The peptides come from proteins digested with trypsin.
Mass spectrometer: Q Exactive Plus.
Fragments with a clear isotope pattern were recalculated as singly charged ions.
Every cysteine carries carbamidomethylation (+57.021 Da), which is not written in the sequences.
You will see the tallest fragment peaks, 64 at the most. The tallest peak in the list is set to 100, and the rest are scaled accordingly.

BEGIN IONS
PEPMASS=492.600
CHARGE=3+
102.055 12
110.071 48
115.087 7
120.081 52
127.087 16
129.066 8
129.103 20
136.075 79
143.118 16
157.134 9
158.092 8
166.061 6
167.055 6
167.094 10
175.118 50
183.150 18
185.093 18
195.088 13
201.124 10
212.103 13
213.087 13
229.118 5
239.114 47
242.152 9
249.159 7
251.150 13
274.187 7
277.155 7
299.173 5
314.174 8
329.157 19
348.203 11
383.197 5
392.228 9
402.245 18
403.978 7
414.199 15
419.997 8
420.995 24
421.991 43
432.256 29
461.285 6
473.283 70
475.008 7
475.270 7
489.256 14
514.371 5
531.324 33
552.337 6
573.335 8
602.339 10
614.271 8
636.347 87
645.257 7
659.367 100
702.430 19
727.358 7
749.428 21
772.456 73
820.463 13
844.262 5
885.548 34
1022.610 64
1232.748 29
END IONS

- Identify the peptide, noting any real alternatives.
  IDGQIEALYAQVR, probability 99%

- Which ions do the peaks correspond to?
  102.055 imm. E
136.075 imm. Y
158.092 y1-NH3
175.118 y1
201.124 a2
229.118 b2
274.187 y2
299.173 internal GQI
314.174 internal IEA
402.245 y3
414.199 b4
473.283 y4
636.347 y5
727.358 b7
749.428 y6
820.463 y7

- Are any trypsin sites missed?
  No missed cleavages.

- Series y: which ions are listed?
  y1, y2, y3, y4, y5, y6 and y7.

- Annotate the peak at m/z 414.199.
  For m/z 414.199, the assignment is b4: the first 4 residues (IDGQ), charge 1+.